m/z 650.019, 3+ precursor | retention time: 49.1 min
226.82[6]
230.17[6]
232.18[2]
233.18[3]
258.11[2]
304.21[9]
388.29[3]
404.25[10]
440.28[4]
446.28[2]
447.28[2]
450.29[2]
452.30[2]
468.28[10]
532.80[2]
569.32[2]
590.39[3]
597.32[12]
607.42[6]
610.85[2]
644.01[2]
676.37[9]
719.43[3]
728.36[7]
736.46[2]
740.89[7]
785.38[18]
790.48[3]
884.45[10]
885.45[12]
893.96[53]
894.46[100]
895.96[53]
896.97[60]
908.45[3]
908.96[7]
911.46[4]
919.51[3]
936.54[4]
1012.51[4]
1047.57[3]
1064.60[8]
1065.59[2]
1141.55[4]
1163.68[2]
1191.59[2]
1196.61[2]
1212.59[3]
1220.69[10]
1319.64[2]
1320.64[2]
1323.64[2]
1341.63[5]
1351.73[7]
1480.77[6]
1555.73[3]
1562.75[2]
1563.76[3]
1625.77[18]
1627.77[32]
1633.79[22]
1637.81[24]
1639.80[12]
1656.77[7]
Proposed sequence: (tmtpro)-YEMGVQEAEK(tmtpro)R (prob. 99%)
Mods: a TMTpro tag on the N-terminus and a TMTpro tag on K10
Theoretical neutral mass: 1947.0381 Da
Bonds covered: 9 of 10
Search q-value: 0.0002
From protein: peptidylprolyl isomerase (ppiD, Q6MRQ5)
Neutral mass: 1947.035 Da
Labelled peaks: 304.21: y2 2+, 404.25: y4 2+, 440.28: a1, 468.28: b1, 532.80: y6 2+, 569.32: a2, 590.39: y2-NH3, 597.32: b2, 607.42: y2, 610.85: y8 2+, 644.01: p-H2O 3+, 676.37: y9 2+, 719.43: y3-NH3, 728.36: b3, 736.46: y3, 740.89: y10 2+, 785.38: b4, 790.48: y4-NH3, 884.45: b5, 919.51: y5-NH3, 936.54: y5, 1012.51: b6, 1047.57: y6-NH3, 1064.60: y6, 1141.55: b7, 1163.68: y7, 1212.59: b8, 1220.69: y8, 1341.63: b9, 1351.73: y9, 1480.77: y10

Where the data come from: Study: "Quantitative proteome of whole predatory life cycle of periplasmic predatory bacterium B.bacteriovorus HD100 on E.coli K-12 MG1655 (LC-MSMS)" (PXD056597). Sampled organism(s): Bdellovibrio bacteriovorus HD100. Experimental condition: strain: HD100 and K-12 MG1655; material: cell pellet; genotype: wild type; medium: Ca/HEPES buffer. Protein cleavage by trypsin. Mass spectrometer: Orbitrap Fusion Lumos.